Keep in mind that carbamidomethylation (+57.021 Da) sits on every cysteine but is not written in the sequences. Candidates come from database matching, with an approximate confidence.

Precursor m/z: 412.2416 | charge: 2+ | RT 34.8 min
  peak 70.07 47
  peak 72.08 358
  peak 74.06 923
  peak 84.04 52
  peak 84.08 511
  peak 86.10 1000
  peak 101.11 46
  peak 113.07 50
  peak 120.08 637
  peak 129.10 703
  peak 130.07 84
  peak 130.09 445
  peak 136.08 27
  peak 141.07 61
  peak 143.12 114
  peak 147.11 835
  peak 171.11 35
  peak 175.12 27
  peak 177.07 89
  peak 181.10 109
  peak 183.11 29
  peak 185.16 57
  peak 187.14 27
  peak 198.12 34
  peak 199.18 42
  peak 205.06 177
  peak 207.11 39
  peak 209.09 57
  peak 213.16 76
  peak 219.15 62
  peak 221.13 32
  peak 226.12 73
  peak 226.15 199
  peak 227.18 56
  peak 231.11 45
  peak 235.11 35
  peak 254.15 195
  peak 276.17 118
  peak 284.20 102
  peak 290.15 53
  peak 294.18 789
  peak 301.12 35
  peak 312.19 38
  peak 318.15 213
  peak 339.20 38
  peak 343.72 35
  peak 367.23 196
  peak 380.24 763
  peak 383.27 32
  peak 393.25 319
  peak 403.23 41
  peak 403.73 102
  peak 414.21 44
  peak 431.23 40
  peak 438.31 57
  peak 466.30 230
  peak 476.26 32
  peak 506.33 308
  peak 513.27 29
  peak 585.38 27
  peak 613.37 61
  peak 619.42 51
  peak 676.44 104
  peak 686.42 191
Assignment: M[Oxidation]GLLVFK
Probability: 99%
Monoisotopic mass: 822.4673 Da
Error: +1.6 ppm
Share of listed intensity explained: 78%
Bonds covered: 6 of 6
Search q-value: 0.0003
Residues the ladder does not order: none
Annotation: 72.08: Imm-V, 84.08: Imm-K-NH3, 86.10: Imm-L/I, 101.11: Imm-K, 120.08: Imm-F, 129.10: y1-H2O, 130.09: y1-NH3, 141.07: b2-CH4SO, 143.12: internal GL-CO, 147.11: y1, 171.11: internal GL, 177.07: a2, 185.16: internal LV-CO, 199.18: internal LL-CO, 205.06: b2, 213.16: internal LV, 227.18: internal LL, 254.15: b3-CH4SO, 276.17: y2-H2O, 284.20: internal GLL, 290.15: a3, 294.18: y2, 318.15: b3, 367.23: b4-CH4SO, 380.24: precursor-CH4SO²⁺, 383.27: internal GLLV, 393.25: y3, 403.23: precursor-H2O²⁺, 403.73: precursor-NH3²⁺, 431.23: b4, 466.30: b5-CH4SO, 506.33: y4, 613.37: b6-CH4SO, 619.42: y5, 676.44: y6

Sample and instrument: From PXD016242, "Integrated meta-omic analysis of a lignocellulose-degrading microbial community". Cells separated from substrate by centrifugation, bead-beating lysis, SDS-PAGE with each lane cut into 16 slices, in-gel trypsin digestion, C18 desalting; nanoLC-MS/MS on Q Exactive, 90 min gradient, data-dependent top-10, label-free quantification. Sample details: organism: SEM1b microbial consortium (Ruminiclostridium thermocellum, Coprothermobacter proteolyticus, Methanothermobacter thermautotrophicus and others); material: cells from culture; medium: spruce cellulose medium; time: 23 h. Digestion enzyme: trypsin. Tandem mass spectra were obtained on Q Exactive by means of HCD fragmentation.